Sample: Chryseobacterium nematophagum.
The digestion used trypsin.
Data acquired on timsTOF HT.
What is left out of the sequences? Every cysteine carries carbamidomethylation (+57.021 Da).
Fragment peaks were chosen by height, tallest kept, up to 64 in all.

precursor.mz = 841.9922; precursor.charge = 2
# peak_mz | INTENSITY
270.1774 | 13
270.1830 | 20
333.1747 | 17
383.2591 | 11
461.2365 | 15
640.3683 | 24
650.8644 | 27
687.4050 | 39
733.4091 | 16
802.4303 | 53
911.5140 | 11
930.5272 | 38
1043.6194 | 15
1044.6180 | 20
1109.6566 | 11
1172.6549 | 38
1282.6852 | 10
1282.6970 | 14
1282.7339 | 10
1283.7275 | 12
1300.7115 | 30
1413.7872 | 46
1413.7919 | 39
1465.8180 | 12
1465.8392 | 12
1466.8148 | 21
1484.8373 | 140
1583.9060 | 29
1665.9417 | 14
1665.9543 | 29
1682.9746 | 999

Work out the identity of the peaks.
- 333.1747: y3
- 461.2365: y4
- 687.4050: y6
- 802.4303: y7
- 930.5272: y8
- 1043.6194: y9
- 1172.6549: y10
- 1300.7115: y11
- 650.8644: y11++
- 1413.7919: y12
- 1484.8373: y13
- 1583.9060: y14
- 270.1830: b3
- 640.3683: b6
- 1109.6566: b10
- 1465.8180: b13
- 733.4091: b13++
- 1282.6970: y11-H2O
- 1466.8148: y13-H2O
- 1682.9746: precursor

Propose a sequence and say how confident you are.
VVAIQEIKDLLQDAK, secure, 99%

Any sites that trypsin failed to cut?
Yes, 1; the enzyme did not cut after K8.